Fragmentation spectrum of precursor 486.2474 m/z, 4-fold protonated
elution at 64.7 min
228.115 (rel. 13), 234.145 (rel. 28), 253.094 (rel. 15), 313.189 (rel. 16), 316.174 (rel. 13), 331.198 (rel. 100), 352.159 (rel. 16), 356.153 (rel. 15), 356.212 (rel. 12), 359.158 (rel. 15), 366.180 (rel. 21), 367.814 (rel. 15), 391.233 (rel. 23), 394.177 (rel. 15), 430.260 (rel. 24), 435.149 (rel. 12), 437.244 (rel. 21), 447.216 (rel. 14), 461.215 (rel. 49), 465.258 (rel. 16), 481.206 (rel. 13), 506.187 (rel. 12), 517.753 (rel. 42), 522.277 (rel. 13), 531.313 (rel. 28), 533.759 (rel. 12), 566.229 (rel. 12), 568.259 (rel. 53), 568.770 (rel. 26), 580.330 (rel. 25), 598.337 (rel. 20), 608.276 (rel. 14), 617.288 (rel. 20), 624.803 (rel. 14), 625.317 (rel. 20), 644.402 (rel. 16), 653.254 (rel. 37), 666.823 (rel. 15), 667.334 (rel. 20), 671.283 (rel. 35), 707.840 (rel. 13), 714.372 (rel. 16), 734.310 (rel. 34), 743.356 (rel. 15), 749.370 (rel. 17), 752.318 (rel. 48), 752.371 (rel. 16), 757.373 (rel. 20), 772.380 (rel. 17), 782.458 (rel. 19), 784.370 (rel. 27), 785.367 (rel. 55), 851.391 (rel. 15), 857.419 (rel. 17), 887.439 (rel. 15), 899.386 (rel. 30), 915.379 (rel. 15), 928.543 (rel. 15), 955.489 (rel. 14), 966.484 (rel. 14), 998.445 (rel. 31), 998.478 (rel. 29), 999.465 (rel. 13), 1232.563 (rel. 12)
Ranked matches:
1. YVDHLDGDVFHLTVPSK	99%
Matched intensity: 24%; Backbone bonds with an ion: 10 of 16; Source protein: Versican core protein (VCAN, P13611); Protein positions: 244-260; Termini: one end was not made by the enzyme; Stretches of unproven order: Y1-D3, L5-D8, S16-K17
Fragment matches:
228.115 (rel. 13) (unassigned), 234.145 (rel. 28) (y2), 253.094 (rel. 15) (unassigned), 313.189 (rel. 16) (y3-H2O), 316.174 (rel. 13) (unassigned), 331.198 (rel. 100) (y3), 352.159 (rel. 16) (internal VDH), 356.153 (rel. 15) (unassigned), 356.212 (rel. 12) (unassigned), 359.158 (rel. 15) (unassigned), 366.180 (rel. 21) (internal DHL), 367.814 (rel. 15) (unassigned), 391.233 (rel. 23) (y7(2+)), 394.177 (rel. 15) (unassigned), 430.260 (rel. 24) (y4), 435.149 (rel. 12) (unassigned), 437.244 (rel. 21) (unassigned), 447.216 (rel. 14) (unassigned), 461.215 (rel. 49) (unassigned), 465.258 (rel. 16) (unassigned), 481.206 (rel. 13) (internal DHLD), 506.187 (rel. 12) (unassigned), 517.753 (rel. 42) (unassigned), 522.277 (rel. 13) (y14(3+)), 531.313 (rel. 28) (y5), 533.759 (rel. 12) (unassigned), 566.229 (rel. 12) (unassigned), 568.259 (rel. 53) (unassigned), 568.770 (rel. 26) (unassigned), 580.330 (rel. 25) (unassigned), 598.337 (rel. 20) (unassigned), 608.276 (rel. 14) (unassigned), 617.288 (rel. 20) (unassigned), 624.803 (rel. 14) (unassigned), 625.317 (rel. 20) (unassigned), 644.402 (rel. 16) (y6), 653.254 (rel. 37) (unassigned), 666.823 (rel. 15) (unassigned), 667.334 (rel. 20) (unassigned), 671.283 (rel. 35) (unassigned), 707.840 (rel. 13) (unassigned), 714.372 (rel. 16) (y13(2+)), 734.310 (rel. 34) (unassigned), 743.356 (rel. 15) (unassigned), 749.370 (rel. 17) (unassigned), 752.318 (rel. 48) (unassigned), 752.371 (rel. 16) (unassigned), 757.373 (rel. 20) (unassigned), 772.380 (rel. 17) (unassigned), 782.458 (rel. 19) (unassigned), 784.370 (rel. 27) (unassigned), 785.367 (rel. 55) (unassigned), 851.391 (rel. 15) (unassigned), 857.419 (rel. 17) (unassigned), 887.439 (rel. 15) (unassigned), 899.386 (rel. 30) (unassigned), 915.379 (rel. 15) (b8), 928.543 (rel. 15) (y8), 955.489 (rel. 14) (unassigned), 966.484 (rel. 14) (unassigned), 998.445 (rel. 31) (unassigned), 998.478 (rel. 29) (unassigned), 999.465 (rel. 13) (unassigned), 1232.563 (rel. 12) (unassigned)

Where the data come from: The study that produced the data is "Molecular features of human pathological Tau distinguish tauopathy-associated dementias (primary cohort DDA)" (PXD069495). The specimen is from Homo sapiens. For digestion, trypsin was used. Which instrument? timsTOF Pro.